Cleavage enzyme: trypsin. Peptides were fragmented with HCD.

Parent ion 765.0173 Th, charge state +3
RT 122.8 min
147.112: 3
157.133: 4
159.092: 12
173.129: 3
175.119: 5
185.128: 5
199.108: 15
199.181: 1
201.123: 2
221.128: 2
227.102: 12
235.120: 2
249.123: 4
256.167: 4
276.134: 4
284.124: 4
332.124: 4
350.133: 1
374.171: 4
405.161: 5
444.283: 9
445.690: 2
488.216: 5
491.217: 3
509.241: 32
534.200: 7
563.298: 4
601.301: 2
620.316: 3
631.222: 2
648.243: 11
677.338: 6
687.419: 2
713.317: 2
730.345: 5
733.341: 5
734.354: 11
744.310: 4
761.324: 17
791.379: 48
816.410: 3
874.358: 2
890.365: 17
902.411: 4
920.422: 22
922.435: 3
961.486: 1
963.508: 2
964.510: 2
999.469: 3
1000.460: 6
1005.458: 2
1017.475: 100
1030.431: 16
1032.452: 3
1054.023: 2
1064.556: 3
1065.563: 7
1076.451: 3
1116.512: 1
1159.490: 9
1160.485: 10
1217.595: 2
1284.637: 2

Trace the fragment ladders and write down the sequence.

The precursor, m/z 765.0173 with charge state 3+, has neutral mass 2292.030 Da.

y ions in order from the C-terminus, measured from water plus a proton (19.018):
y1 175.119: +156.101 = R
y? 563.298: +388.179 = a stretch that the mass alone does not identify
y? 620.316: +57.018 = G
y? 677.338: +57.022 = G
y? 734.354: +57.016 = G
y? 791.379: +57.025 = G
y? 920.422: +129.043 = E
y? 1017.475: +97.053 = P
y? 1217.595: +200.120 = possibly L/I + S, or T + V (order not shown)
From the last y ion to the intact peptide (MH+): 1075.44 = a stretch that the mass alone does not identify

The b ladder begins at 1.007 (a proton) and is read from the N-terminus:
b? 405.161: +404.154 = a stretch that the mass alone does not identify
b? 534.200: +129.039 = E
b? 648.243: +114.043 = N
b? 761.324: +113.081 = L/I
b? 890.365: +129.041 = E
b? 1076.451: +186.086 = W

These steps get as far as [404.154 Da]ENLEW[200.120 Da]PEGGGG[388.179 Da]R, leaving the gaps open. I and L are not distinguished.

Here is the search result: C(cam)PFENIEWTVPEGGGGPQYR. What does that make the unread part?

- C(cam)PF: calculated 404.152, observed 404.154
- TV: calculated 200.116, observed 200.120
- PQY: calculated 388.175, observed 388.179
Whole peptide: calculated 2292.027 Da, measured 2292.030.

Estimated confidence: confident
Explained peaks: 159.092 imm W, 173.129 internal TV-CO, 175.119 y1+, 199.108 internal PE-CO, 201.123 internal TV, 227.102 internal PE, 284.124 internal PEG, 374.171 internal PFE, 405.161 b3+, 488.216 internal PFEN, 509.241 y10++, 534.200 b4+, 563.298 y4+, 601.301 internal PFENI, 620.316 y5+, 631.222 b5-NH3+, 648.243 b5+, 677.338 y6+, 730.345 internal PFENIE, 734.354 y7+, 744.310 b6-NH3+, 761.324 b6+, 791.379 y8+, 890.365 b7+, 902.411 y9-H2O+, 920.422 y9+, 999.469 y10-H2O+, 1000.460 y10-NH3+, 1017.475 y10+, 1076.451 b8+, 1159.490 b9-H2O+, 1160.485 b9-NH3+, 1217.595 y12+